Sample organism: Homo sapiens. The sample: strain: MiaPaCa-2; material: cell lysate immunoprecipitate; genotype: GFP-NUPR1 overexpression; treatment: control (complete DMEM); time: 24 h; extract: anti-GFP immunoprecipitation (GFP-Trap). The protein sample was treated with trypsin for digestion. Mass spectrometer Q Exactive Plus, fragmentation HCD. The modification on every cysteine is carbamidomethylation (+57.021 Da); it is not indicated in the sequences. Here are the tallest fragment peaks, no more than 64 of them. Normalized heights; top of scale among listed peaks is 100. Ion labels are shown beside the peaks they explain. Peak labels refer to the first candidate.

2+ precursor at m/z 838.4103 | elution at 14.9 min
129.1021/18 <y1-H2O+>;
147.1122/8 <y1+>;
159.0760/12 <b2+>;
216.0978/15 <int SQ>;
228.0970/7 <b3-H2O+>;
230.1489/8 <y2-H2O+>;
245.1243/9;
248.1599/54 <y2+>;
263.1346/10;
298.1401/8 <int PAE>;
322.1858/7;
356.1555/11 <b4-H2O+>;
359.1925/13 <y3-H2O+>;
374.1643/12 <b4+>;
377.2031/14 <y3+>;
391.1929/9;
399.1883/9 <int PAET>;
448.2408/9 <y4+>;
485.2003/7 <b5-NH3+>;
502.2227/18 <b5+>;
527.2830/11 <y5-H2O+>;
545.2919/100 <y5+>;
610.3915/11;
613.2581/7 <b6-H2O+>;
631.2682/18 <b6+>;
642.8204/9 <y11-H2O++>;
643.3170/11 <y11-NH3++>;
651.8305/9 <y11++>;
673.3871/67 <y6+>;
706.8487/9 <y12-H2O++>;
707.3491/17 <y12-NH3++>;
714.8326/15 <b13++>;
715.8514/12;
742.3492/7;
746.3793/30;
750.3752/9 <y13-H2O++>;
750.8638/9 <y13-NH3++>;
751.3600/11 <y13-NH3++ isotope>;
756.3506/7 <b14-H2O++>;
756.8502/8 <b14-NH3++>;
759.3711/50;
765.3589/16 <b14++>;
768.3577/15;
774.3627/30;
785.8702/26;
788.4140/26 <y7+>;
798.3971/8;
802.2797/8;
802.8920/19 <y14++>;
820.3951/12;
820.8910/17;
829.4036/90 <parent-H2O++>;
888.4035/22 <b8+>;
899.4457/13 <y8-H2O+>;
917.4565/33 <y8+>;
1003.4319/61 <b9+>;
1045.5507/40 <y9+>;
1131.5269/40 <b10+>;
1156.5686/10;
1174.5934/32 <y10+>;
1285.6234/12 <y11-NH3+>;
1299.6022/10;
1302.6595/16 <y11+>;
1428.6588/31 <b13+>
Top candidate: ASSQQEKEDKPAETK
ID confidence: 99%
Modified residues: none; Formula: C68H114N20O29; Theoretical neutral mass: 1674.8061 Da; Explained intensity: 78%; Backbone bonds with an ion: 13 of 14; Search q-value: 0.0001; Species: Homo sapiens; Residues the ladder does not order: S3-Q4